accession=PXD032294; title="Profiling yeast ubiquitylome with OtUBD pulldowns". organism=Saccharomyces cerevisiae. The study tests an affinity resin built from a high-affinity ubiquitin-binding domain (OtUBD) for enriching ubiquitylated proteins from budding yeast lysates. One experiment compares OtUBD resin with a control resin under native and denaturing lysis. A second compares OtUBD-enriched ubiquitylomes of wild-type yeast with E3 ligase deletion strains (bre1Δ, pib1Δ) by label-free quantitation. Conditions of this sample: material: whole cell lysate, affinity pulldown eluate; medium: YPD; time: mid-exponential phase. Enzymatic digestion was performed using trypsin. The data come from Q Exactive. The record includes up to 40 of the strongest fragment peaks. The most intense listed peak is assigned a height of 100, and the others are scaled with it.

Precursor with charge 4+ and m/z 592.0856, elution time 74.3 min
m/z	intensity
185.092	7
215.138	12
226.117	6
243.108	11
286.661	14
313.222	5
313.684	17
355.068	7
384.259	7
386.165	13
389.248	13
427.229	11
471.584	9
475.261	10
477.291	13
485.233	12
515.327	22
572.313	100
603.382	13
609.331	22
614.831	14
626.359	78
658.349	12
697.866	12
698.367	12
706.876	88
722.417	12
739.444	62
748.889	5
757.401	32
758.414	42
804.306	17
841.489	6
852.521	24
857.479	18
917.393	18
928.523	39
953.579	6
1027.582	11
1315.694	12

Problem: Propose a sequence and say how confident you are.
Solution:
* KALANQLLTPSSNVSTHTLNKK (very strong)

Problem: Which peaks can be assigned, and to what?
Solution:
int(PS)	185.09
int(LT)	215.14
int(NQ)	243.11
b3	313.22
b6^2	313.68
b4	384.26
int(PSSN)	386.17
y3	389.25
int(LANQ)	427.23
y13^3	471.58
b9^2	477.29
int(PSSNV)	485.23
y5	603.38
b6-NH3	609.33
y11^2	614.83
b6	626.36
y12^2	658.35
y13-H2O^2	697.87
y13-NH3^2	698.37
y13^2	706.88
b7-NH3	722.42
b7	739.44
y14-NH3^2	748.89
y14^2	757.40
y7	841.49
b8	852.52
y8	928.52
b9	953.58
y9	1027.58
y12	1315.69

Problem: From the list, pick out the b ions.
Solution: b3, b4, b6, b7, b8 and b9.

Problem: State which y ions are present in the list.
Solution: y3, y5, y7, y8, y9, y11, y12, y13 and y14.

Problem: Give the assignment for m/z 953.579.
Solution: What appears at m/z 953.579 is b9, namely the first 9 residues (KALANQLLT), charge 1+.